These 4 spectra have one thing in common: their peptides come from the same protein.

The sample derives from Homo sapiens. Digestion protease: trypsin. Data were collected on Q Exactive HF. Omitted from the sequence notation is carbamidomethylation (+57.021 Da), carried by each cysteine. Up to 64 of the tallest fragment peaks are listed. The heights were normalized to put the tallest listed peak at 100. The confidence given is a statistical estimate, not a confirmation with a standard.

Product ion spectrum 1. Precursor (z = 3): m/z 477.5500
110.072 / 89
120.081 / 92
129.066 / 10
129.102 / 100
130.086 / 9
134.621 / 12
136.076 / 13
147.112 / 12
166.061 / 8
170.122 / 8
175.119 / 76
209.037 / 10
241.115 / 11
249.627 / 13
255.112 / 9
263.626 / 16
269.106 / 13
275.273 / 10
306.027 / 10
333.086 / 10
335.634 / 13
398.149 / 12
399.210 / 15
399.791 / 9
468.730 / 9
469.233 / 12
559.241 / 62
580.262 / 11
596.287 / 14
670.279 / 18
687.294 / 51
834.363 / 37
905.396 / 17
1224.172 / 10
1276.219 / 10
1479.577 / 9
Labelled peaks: 110.07 [H immonium], 120.08 [F immonium], 175.12 [y1], 241.12 [b2-NH3], 255.11 [b4-NH3++], 263.63 [b4++], 269.11 [internal-MH], 398.15 [internal-EMH], 399.21 [y3], 559.24 [y4], 670.28 [y5-NH3], 687.29 [y5], 834.36 [y6], 905.40 [y7]
Peptide candidates: {"KEMHAFQCSHR": "99%"}

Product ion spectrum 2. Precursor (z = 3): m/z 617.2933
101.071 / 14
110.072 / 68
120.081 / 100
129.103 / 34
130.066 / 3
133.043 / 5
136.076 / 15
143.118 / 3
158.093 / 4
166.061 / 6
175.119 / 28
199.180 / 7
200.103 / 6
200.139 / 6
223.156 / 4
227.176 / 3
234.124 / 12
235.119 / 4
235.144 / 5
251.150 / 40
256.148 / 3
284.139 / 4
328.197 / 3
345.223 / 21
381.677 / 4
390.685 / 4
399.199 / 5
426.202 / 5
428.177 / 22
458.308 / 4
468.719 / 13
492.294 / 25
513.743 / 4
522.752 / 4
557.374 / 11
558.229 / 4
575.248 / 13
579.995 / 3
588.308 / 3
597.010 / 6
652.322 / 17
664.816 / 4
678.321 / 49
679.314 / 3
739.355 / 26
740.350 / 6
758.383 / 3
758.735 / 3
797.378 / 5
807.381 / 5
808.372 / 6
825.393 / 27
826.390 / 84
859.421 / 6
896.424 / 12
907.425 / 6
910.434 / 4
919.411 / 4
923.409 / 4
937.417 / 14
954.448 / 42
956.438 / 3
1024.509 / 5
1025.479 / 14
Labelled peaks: 101.07 [Q immonium], 110.07 [H immonium], 120.08 [F immonium], 133.04 [C(cam) immonium], 158.09 [y1-NH3], 175.12 [y1], 200.10 [internal-AQ], 223.16 [a2], 235.12 [internal-HP], 251.15 [b2], 328.20 [y3-NH3], 345.22 [y3], 428.18 [internal-PTDN], 468.72 [y8-H2O++], 492.29 [y4], 575.25 [internal-PTDNF], 652.32 [y5], 678.32 [b6], 739.36 [y6], 807.38 [b7-H2O], 808.37 [b7-NH3], 825.39 [b7], 826.39 [y7], 896.42 [b8], 937.42 [y8-NH3], 954.45 [y8], 1025.48 [y9]
Peptide candidates: {"LHPTDNFAQSSCFGLR": "99%"}

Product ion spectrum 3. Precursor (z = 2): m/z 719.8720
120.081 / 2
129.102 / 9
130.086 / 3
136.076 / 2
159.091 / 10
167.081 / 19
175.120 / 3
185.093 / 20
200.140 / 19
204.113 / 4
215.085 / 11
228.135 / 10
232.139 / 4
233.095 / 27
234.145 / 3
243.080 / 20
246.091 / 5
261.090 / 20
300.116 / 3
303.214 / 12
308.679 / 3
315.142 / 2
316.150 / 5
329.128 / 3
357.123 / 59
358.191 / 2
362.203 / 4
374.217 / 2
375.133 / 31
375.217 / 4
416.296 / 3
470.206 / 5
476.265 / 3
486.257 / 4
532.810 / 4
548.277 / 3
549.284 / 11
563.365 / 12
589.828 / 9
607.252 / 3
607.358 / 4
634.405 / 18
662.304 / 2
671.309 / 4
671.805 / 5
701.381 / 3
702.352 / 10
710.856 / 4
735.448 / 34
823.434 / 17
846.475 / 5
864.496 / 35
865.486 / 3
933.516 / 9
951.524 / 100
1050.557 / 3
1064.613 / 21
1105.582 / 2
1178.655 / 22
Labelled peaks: 120.08 [F immonium], 129.10 [y1-H2O], 130.09 [y1-NH3], 200.14 [internal-NL-CO], 228.14 [internal-NL], 233.10 [a2], 243.08 [b2-H2O], 246.09 [internal-MN], 261.09 [b2], 303.21 [y2], 357.12 [b3-H2O], 375.13 [b3], 416.30 [y3], 470.21 [b4-H2O], 476.27 [y8++], 532.81 [y9++], 563.37 [y4], 589.83 [y10++], 634.41 [y5], 710.86 [precursor-H2O++], 735.45 [y6], 846.48 [y7-H2O], 864.50 [y7], 933.52 [y8-H2O], 951.52 [y8], 1064.61 [y9], 1178.66 [y10]
Peptide candidates: {"EMNLSETAFIRK": "99%"}

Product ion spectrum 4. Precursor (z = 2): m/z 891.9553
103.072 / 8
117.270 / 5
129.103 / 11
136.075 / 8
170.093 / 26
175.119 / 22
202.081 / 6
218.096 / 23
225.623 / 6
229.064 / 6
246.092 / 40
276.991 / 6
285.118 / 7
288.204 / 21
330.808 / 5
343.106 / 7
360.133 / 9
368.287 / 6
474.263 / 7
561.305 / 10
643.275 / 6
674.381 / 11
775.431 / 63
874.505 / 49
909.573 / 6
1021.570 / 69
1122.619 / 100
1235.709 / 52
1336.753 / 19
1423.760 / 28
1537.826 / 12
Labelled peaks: 175.12 [y1], 202.08 [internal-NS], 218.10 [a2], 229.06 [b2-NH3], 246.09 [b2], 288.20 [y2], 343.11 [b3-NH3], 360.13 [b3], 474.26 [y4], 561.31 [y5], 643.28 [b6-H2O], 674.38 [y6], 775.43 [y7], 874.51 [y8], 1021.57 [y9], 1122.62 [y10], 1235.71 [y11], 1336.75 [y12], 1423.76 [y13], 1537.83 [y14]
Peptide candidates: {"NMNSTLTFVTLSGELR": "99%"}

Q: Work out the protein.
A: Phenazine biosynthesis-like domain-containing protein (PBLD, P30039).

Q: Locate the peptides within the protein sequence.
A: EMNLSETAFIRK (41-52), LHPTDNFAQSSCFGLR (53-68), NMNSTLTFVTLSGELR (96-111), KEMHAFQCSHR (248-258).

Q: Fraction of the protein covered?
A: Covered: 55 of 288 residues = 19%.